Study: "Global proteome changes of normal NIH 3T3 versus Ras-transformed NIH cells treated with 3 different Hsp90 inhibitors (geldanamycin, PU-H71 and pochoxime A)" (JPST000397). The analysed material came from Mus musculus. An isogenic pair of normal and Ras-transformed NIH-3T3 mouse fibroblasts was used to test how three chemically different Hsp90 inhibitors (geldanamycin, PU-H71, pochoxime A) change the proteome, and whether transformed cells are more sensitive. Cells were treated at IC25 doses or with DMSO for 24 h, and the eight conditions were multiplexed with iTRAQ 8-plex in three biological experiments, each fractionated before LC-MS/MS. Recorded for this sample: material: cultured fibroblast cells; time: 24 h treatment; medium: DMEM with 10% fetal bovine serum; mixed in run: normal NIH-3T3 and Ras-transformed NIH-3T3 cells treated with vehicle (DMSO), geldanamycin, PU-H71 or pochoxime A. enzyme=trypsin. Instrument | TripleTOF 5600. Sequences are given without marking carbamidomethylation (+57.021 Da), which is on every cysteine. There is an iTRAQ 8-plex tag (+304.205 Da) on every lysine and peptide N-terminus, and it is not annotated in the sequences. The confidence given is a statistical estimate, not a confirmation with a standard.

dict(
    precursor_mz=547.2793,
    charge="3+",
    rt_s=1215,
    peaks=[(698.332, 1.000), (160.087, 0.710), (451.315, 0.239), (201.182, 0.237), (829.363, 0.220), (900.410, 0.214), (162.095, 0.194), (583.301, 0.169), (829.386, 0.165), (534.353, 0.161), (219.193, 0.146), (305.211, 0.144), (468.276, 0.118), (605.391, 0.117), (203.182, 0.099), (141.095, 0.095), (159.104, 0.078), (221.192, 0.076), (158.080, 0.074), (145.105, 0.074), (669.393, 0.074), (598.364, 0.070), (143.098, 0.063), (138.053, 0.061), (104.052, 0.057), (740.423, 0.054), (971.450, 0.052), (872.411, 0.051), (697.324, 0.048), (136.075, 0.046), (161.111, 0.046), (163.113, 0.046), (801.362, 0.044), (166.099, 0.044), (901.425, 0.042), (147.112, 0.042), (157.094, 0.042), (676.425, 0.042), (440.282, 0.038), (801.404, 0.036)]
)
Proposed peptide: YDDMAAAM[Oxidation]K (almost certain)
Mods: oxidation on M8
Formula: C56[13C]14H114N16[15N]2O22S2
Monoisotopic mass: 1638.8207 Da
Precursor mass error: -2.8 ppm
Share of listed intensity explained: 53%
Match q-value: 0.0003
Explained peaks: 104.05 imm M, 136.08 imm Y, 305.21 intact tag, 440.28 a1, 451.32 y1, 468.28 b1, 534.35 y2-CH4SO, 583.30 b2, 598.36 y2, 605.39 y3-CH4SO, 669.39 y3, 698.33 b3, 740.42 y4, 829.36 b4, 872.41 a5, 900.41 b5, 971.45 b6